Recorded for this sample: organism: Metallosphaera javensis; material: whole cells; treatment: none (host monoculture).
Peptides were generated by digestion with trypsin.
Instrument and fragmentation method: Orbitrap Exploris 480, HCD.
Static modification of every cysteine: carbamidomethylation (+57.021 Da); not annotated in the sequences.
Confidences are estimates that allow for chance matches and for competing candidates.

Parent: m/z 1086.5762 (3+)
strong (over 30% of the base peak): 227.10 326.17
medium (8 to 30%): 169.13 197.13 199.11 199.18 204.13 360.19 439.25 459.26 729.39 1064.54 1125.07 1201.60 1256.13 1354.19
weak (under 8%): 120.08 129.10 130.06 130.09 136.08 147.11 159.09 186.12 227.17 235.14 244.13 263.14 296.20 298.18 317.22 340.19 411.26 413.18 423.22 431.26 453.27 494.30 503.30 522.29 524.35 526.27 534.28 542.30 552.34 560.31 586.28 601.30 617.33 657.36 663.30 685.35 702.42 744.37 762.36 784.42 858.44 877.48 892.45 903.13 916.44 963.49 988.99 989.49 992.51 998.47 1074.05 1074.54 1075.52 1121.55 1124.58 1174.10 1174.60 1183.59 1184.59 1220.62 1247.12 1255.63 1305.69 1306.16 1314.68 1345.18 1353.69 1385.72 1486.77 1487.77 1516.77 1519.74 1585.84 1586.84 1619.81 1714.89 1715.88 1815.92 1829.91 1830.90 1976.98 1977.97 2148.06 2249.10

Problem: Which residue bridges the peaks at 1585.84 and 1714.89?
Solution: The residue matching the gap of 129.05 is glutamate (E), residue mass 129.04.

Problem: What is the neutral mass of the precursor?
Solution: The m/z less the proton mass (1.00728), all multiplied by 3, is 3256.707 Da.

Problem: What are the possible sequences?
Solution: LIPEVPVYVTGLFDEVTAIHTAYPEWLGK
Chance of being right: 99%

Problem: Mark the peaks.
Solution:
120.08,imm(F)
129.10,y1-H2O
130.09,y1-NH3
136.08,imm(Y)
147.11,y1
159.09,imm(W)
186.12,y2-H2O
199.18,a2
204.13,y2
227.17,b2
296.20,internal VPV
317.22,y3
326.17,internal PEV
340.19,internal IPE
360.19,internal PVY
413.18,internal PEW
423.22,internal PEVP
439.25,internal IPEV
453.27,b4
459.26,internal VPVY
503.30,y4
522.29,internal PEVPV
526.27,internal PEWL
552.34,b5
560.31,internal PVYVT
601.30,y10++
617.33,internal PVYVTG
685.35,internal PEVPVY
729.39,y6
784.42,y14-H2O++
892.45,y7
963.49,y8
988.99,y17++
989.49,y17++ 13C
1064.54,y9
1074.05,y19++
1124.58,y20++
1125.07,y20++ 13C
1174.10,y21++
1174.60,y21++ 13C
1183.59,y10-H2O
1184.59,y10-H2O 13C
1201.60,y10
1247.12,y22-NH3++
1255.63,y22++
1256.13,y22++ 13C
1314.68,y11
1345.18,y24-NH3++
1353.69,y24++
1354.19,y24++ 13C
1385.72,y12
1486.77,y13
1487.77,y13 13C
1585.84,y14
1586.84,y14 13C
1714.89,y15
1715.88,y15 13C
1829.91,y16
1830.90,y16 13C
1976.98,y17
1977.97,y17 13C

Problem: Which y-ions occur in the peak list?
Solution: y1, y2, y3, y4, y6, y7, y8, y9, y10, y11, y12, y13, y14, y15, y16, y17, y19, y20, y21, y22 and y24.

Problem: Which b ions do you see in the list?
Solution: b2, b4 and b5.